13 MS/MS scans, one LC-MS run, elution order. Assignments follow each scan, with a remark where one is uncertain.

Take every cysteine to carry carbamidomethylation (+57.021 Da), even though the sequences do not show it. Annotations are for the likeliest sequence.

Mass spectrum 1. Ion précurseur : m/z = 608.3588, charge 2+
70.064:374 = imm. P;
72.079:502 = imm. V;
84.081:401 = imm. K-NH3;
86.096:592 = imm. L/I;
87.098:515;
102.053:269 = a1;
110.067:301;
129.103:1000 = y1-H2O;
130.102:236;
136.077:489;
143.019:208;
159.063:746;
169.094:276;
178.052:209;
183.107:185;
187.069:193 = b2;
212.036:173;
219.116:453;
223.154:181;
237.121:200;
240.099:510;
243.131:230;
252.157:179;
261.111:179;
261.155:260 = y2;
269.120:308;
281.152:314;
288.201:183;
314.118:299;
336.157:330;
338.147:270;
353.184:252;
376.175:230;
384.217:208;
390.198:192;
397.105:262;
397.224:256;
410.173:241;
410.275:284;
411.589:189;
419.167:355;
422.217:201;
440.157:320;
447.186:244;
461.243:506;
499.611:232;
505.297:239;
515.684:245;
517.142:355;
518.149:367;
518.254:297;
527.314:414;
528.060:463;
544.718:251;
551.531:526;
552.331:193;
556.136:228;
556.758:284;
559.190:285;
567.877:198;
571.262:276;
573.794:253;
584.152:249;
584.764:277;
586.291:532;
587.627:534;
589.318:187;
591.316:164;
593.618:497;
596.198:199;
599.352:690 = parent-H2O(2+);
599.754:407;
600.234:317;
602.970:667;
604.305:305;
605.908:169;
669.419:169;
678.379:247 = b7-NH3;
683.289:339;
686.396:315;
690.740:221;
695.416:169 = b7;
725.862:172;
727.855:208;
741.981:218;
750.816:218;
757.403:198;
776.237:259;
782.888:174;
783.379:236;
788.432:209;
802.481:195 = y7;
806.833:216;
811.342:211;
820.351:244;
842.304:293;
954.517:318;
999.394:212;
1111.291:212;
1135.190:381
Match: EGVKPALFINK [85%] or none of these [15%]

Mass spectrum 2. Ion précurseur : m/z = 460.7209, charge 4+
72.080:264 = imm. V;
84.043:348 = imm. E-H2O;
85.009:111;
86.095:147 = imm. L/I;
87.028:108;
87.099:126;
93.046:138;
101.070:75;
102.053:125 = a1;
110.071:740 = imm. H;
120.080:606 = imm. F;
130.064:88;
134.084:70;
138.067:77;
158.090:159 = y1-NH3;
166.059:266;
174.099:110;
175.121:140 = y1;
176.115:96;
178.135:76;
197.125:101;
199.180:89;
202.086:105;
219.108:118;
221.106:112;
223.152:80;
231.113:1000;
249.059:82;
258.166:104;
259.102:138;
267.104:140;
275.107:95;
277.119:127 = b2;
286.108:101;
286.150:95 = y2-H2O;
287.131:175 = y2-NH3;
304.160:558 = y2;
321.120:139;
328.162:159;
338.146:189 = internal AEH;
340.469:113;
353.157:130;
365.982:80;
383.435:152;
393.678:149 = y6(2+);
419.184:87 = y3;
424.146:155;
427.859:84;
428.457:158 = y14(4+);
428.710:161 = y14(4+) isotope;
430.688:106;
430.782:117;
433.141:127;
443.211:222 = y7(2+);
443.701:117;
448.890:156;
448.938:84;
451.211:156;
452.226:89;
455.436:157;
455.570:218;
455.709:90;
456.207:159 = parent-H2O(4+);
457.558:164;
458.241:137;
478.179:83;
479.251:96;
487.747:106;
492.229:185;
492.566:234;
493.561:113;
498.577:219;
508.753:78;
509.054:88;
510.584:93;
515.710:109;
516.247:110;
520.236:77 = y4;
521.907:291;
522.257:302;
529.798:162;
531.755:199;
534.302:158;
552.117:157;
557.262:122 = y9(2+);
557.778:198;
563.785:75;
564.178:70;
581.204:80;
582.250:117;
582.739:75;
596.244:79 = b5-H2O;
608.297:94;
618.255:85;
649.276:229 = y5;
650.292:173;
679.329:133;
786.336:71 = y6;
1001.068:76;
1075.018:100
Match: EFAEHILDVHETDER [99%]

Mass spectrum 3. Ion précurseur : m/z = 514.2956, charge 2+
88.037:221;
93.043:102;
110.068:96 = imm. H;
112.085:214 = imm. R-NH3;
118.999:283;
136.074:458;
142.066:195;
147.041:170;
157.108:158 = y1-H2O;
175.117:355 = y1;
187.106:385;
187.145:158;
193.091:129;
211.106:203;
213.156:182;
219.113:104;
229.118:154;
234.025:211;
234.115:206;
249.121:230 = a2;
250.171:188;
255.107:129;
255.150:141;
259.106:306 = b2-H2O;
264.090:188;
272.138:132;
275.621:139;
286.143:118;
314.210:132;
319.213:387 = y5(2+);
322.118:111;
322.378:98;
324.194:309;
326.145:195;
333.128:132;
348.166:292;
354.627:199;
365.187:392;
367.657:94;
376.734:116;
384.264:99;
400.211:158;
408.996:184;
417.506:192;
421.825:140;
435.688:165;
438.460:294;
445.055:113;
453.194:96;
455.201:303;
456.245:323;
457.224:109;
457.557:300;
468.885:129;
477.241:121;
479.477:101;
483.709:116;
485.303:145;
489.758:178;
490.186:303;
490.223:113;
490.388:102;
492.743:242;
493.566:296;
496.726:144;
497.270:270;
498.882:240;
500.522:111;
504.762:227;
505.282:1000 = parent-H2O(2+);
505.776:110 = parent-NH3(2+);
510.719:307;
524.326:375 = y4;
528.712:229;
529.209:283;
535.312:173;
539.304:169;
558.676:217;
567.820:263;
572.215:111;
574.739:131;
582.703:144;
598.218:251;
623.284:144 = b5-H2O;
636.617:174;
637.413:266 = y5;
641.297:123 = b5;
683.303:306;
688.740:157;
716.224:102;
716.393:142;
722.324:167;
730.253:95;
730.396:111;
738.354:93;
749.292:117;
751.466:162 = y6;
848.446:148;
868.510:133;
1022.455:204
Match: EFNLHIVR [90%]

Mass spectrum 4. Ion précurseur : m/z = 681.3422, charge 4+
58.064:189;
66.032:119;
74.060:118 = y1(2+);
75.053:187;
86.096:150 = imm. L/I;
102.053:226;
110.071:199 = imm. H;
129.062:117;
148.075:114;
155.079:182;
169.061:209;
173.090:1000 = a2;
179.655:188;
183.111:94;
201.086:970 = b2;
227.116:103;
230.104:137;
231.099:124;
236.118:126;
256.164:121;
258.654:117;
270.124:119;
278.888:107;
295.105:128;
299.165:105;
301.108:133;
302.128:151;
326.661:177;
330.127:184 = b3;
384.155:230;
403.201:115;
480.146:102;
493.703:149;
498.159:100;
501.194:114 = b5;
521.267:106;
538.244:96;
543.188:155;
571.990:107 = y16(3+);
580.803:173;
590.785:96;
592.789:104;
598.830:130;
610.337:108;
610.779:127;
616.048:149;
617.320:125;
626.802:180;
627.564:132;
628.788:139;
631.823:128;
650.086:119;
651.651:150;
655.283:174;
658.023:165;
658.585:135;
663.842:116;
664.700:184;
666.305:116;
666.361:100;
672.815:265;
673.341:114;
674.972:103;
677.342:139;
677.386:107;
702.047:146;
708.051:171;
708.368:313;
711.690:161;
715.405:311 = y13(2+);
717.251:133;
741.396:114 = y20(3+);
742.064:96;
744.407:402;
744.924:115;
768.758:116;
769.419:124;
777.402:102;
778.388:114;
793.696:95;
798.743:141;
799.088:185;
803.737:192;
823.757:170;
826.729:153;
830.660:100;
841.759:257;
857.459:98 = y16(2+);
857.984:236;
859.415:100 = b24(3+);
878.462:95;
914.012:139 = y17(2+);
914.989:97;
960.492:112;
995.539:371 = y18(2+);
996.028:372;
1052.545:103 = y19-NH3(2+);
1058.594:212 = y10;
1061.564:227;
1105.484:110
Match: AEEGNTMYINIGPHHPATHGVLHVK [90%]

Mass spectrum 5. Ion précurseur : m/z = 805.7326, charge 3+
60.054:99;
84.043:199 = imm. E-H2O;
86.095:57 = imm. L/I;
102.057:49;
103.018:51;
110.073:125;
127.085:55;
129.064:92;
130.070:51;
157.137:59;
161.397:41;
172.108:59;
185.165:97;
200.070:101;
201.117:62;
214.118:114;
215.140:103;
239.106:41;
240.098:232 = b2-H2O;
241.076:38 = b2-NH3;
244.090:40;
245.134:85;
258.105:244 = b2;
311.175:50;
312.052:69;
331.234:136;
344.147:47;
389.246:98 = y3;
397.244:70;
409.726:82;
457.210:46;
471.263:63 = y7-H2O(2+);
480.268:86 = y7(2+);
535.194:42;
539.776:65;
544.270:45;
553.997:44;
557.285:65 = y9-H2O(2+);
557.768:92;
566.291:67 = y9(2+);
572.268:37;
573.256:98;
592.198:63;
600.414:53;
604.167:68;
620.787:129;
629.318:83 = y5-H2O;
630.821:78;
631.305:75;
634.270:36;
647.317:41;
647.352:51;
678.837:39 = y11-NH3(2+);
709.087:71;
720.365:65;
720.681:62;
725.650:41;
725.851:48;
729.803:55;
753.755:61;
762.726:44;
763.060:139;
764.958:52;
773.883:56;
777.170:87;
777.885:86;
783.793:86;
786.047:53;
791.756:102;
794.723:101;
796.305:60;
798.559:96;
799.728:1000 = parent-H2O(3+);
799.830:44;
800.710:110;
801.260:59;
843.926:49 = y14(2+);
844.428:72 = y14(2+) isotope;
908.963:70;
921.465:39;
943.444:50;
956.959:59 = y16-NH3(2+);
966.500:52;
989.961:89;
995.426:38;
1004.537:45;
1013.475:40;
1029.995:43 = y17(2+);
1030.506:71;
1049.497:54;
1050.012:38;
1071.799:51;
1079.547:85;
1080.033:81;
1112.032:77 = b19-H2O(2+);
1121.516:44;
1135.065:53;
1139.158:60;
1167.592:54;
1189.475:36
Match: EQVENELAELEGDRREELTR [90%]

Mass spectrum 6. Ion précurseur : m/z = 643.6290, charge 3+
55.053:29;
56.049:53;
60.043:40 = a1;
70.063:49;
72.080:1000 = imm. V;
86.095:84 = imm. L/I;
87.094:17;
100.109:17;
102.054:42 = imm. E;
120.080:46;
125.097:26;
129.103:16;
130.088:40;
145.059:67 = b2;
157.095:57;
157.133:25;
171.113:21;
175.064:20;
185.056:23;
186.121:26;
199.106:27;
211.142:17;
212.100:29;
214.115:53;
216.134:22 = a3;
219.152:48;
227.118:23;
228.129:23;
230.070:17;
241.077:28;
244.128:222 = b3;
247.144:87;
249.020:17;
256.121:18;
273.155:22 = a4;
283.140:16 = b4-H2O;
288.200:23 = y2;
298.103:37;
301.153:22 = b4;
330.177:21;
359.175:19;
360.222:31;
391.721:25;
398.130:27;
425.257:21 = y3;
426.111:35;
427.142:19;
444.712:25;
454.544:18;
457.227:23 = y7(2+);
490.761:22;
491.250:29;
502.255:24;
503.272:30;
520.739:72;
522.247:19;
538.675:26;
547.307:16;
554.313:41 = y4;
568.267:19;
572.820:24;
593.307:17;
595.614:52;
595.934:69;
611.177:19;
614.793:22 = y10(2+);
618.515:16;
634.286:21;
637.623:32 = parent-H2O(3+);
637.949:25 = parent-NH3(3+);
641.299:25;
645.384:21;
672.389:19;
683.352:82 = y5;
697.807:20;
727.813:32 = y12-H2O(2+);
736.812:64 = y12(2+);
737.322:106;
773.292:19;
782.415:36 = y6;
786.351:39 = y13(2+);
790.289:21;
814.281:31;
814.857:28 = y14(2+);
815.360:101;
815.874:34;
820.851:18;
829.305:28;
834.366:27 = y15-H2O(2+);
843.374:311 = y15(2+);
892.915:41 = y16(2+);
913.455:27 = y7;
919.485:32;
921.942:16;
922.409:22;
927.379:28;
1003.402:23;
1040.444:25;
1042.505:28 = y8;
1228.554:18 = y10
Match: SGVGGVDEGEEMVEEHLR [99%]

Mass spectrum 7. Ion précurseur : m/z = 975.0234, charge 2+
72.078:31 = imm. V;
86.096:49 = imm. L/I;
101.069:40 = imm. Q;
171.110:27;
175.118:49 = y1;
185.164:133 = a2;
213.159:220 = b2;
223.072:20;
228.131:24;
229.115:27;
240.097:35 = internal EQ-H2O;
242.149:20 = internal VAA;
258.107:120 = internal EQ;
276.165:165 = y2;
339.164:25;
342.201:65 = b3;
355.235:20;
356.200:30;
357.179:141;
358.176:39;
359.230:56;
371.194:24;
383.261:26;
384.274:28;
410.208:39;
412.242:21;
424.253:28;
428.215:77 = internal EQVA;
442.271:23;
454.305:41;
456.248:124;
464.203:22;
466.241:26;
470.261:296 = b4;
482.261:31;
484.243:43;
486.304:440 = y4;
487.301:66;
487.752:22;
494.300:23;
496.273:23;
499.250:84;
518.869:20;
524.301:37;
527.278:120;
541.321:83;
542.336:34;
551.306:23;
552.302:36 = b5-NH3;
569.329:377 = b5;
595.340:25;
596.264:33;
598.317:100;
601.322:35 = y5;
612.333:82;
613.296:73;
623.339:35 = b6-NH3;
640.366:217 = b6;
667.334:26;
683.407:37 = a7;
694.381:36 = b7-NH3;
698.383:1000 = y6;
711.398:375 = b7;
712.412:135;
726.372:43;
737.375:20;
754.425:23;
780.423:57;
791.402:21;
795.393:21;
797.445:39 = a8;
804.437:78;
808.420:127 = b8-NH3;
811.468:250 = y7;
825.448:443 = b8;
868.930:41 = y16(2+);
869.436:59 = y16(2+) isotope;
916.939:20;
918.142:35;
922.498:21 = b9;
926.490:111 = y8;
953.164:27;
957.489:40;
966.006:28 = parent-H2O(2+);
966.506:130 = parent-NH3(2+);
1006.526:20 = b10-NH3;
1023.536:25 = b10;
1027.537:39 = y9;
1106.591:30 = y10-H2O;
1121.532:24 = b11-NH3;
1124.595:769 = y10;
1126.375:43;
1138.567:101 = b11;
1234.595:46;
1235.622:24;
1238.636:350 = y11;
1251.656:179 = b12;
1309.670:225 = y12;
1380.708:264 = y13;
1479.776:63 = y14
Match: IVEQVAANPTDIPDPITR [99%]

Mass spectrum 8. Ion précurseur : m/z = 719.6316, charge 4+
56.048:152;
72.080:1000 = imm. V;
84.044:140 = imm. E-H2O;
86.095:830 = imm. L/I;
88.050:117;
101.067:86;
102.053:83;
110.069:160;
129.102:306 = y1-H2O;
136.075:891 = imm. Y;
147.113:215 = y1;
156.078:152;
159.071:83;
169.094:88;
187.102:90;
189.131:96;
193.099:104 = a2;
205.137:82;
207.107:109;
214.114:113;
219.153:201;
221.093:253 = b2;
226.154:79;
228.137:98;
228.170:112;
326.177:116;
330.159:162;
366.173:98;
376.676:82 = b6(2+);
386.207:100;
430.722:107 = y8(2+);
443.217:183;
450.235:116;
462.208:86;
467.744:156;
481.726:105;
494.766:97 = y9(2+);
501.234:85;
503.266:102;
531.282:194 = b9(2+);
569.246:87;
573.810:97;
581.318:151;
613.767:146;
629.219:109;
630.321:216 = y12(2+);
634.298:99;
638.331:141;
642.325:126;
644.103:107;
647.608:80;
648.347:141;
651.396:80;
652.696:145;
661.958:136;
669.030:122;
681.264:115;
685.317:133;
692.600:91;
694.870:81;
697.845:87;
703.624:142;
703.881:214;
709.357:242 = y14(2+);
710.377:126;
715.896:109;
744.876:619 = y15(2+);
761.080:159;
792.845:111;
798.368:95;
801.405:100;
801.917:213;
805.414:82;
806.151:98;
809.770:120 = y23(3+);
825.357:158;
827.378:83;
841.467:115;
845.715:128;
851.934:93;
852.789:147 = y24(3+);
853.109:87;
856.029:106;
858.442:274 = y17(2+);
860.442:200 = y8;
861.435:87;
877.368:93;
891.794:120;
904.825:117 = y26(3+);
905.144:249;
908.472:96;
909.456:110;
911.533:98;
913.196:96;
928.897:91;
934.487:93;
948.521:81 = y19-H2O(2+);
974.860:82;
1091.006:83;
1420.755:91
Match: YGVEM(ox)RPLVVNLAASGDVKPSDITEAK [99%]

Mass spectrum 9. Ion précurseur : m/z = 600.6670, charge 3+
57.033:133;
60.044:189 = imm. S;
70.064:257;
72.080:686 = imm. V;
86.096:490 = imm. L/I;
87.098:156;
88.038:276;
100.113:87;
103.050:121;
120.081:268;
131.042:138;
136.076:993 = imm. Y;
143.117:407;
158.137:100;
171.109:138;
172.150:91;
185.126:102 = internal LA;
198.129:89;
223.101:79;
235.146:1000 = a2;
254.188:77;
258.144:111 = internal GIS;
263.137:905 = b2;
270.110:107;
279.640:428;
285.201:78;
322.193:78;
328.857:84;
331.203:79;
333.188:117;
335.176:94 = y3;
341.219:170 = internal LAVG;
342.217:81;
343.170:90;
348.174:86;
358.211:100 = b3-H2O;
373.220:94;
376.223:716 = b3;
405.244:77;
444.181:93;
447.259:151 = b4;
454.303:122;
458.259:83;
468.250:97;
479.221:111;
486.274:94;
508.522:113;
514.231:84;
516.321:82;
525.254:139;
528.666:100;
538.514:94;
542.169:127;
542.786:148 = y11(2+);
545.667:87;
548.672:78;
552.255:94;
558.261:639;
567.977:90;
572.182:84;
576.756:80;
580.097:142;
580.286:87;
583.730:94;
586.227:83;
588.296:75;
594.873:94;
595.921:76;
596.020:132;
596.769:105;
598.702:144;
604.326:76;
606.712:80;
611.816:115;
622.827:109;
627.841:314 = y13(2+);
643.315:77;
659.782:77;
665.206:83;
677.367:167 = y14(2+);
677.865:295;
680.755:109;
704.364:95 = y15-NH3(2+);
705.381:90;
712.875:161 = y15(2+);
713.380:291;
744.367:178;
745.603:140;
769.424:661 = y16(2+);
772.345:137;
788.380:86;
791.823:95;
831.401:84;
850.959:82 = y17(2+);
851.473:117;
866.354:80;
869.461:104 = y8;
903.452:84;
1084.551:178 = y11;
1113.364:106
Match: VYLAVGISGAVQHVAGMK [90%]

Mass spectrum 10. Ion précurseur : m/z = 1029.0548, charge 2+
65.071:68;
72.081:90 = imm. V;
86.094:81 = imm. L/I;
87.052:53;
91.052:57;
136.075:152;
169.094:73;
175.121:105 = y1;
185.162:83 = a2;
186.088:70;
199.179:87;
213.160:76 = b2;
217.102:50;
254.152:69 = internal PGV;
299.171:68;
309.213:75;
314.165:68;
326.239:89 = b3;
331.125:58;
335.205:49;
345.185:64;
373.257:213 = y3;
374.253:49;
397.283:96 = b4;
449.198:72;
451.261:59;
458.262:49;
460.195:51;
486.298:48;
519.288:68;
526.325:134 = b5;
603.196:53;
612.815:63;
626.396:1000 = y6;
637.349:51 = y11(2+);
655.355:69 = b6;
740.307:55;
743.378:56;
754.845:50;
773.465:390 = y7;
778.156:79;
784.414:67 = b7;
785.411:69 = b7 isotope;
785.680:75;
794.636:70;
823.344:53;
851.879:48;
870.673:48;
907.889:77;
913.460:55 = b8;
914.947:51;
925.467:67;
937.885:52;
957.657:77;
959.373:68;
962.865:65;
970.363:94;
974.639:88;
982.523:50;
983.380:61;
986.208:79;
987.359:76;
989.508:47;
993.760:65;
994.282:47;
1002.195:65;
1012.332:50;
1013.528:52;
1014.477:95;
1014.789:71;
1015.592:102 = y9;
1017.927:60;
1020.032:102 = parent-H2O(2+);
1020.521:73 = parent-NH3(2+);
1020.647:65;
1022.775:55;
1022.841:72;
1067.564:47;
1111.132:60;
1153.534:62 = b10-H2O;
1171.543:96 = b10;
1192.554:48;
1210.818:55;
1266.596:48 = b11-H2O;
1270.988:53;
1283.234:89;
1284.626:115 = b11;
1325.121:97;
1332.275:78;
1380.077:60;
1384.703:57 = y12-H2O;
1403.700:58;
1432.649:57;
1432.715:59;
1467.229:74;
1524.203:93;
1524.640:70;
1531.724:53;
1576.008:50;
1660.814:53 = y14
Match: VILAEEEEEELFPGVVVR [99%]

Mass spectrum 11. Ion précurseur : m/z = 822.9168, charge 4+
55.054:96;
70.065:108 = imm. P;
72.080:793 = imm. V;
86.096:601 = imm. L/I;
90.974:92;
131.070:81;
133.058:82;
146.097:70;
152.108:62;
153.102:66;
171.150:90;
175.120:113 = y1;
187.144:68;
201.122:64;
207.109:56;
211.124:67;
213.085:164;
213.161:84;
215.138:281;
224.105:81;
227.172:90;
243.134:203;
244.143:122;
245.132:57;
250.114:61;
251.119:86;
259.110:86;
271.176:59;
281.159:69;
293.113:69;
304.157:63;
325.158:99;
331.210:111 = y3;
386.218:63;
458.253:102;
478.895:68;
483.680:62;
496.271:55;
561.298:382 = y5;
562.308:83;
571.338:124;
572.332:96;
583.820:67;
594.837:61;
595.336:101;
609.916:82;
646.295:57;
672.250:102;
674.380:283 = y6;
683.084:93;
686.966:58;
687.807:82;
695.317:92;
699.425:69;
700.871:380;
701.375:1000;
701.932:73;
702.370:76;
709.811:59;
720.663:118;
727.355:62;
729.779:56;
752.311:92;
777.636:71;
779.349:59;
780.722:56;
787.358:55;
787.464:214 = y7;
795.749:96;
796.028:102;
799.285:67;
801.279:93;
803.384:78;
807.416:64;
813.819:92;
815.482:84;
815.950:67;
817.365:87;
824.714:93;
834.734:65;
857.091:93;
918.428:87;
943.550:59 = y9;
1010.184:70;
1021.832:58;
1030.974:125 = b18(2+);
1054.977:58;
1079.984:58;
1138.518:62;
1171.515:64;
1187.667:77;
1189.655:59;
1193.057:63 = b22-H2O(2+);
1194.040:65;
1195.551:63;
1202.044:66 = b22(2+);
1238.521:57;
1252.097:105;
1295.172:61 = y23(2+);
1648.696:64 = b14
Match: AGVPMEDM(ox)EFIQFHPTTLPSTGVLITEGVR [65%] or AGVPM(ox)EDMEFIQFHPTTLPSTGVLITEGVR [20%]

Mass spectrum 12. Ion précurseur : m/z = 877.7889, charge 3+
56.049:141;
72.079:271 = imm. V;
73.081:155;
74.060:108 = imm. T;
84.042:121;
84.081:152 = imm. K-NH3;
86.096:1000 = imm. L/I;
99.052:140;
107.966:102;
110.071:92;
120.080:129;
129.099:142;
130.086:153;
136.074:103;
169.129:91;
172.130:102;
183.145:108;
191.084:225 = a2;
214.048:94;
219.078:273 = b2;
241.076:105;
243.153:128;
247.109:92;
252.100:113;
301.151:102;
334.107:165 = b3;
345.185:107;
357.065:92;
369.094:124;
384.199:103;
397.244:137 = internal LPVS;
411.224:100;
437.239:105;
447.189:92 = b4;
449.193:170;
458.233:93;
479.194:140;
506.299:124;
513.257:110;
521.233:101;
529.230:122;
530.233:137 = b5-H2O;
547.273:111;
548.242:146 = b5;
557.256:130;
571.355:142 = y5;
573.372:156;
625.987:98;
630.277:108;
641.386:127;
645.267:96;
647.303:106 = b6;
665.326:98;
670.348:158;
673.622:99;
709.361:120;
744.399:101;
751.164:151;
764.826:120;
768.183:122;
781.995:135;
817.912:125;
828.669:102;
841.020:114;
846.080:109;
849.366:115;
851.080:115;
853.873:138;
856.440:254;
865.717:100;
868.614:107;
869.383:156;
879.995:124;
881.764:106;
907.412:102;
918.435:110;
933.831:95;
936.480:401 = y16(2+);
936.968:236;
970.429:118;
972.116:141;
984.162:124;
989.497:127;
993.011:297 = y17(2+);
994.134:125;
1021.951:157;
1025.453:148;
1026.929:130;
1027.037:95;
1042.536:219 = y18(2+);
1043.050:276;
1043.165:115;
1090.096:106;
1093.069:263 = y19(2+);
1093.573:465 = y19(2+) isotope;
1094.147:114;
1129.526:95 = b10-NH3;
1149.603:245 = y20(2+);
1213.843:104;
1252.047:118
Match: M(ox)ADLTVLEEQGLCDLDKLPVSIR [90%]

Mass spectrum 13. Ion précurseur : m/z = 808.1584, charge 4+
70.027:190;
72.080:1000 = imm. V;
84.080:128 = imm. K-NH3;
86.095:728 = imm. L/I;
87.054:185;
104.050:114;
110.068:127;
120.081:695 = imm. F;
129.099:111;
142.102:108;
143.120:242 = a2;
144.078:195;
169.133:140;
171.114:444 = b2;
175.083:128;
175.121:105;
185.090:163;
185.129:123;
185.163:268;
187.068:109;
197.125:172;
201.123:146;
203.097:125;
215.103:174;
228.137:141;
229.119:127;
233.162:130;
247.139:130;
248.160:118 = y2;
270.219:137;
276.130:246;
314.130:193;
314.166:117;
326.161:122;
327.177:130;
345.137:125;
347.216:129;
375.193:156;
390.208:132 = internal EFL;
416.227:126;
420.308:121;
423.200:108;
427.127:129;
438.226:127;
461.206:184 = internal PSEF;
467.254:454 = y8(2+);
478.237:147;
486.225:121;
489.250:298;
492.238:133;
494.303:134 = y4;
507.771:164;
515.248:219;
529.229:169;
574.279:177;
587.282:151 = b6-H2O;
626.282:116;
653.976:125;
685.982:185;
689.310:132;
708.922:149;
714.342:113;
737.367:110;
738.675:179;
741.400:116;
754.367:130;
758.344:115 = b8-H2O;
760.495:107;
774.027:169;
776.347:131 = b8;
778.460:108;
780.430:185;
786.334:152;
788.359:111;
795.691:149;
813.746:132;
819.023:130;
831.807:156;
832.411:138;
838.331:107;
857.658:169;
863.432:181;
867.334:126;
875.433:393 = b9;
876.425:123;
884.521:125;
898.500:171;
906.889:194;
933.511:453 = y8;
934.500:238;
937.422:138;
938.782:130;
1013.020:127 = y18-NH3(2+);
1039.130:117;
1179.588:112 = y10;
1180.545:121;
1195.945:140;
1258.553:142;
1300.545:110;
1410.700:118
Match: AVTDAFGNVPSEFLDVGFALMDPVENFVTK [60%] or none of these [40%]

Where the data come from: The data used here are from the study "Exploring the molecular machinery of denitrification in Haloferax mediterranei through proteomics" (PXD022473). The biological source of the sample is Haloferax mediterranei ATCC 33500. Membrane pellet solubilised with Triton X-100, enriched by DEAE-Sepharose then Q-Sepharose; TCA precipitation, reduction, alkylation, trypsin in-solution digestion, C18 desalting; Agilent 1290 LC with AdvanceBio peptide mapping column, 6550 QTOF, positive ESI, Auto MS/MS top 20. Sample details: strain: R-4 (ATCC 33500); material: membrane fraction (detergent micelles); genotype: wild type; treatment: anaerobic with 50 mM nitrate (denitrifying); time: 6 days anaerobic incubation; medium: 20% salt water with 0.5% yeast extract; extract: Triton X-100 solubilised membrane proteins; method: reversed-phase peptide LC, positive ESI QTOF, Auto MS/MS. Protease: trypsin. Fragmentation technique: CID.